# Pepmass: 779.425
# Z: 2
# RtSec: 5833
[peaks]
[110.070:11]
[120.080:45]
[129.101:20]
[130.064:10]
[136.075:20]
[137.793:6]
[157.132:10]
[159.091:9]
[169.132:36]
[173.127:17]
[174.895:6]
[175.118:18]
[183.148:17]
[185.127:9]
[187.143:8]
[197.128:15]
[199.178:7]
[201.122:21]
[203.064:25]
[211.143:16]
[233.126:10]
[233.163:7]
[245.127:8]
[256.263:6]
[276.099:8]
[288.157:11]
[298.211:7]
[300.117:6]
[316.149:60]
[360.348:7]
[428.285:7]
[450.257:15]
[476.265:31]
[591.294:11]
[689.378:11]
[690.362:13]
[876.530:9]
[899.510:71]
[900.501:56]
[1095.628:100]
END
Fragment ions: Imm-F 120.08 | internal-PV-CO 169.13 | y1 175.12 | internal-PI-CO 183.15 | internal-PV 197.13 | b2 203.06 | internal-PI 211.14 | internal-FP 245.13 | a3 288.16 | b3 316.15 | y8²⁺ 450.26 | y4 476.27 | y6 689.38 | y8 899.51 | y10 1095.63
Possible sequences:
  SDLFPVPIVNGMLR | confident
PTMs: none
Elemental formula: C71H116N18O19S
Intensity explained: 61%
Bond coverage: 7 of 13
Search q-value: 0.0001
Precursor neutral mass: 1556.835 Da

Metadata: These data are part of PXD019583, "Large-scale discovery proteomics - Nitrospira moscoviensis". The sample derives from Nitrospira moscoviensis. Experimental condition: run type: fraction series; strain: M-1; genome: NZ_CP011801.1; material: cells; medium: NOB mineral salts medium with nitrite; setting: membrane bioreactor, steady state; extract: soluble protein fraction, high pH reversed-phase fractionated; fraction: high pH fraction 7. Proteolysis was carried out with trypsin. Which instrument? Q Exactive.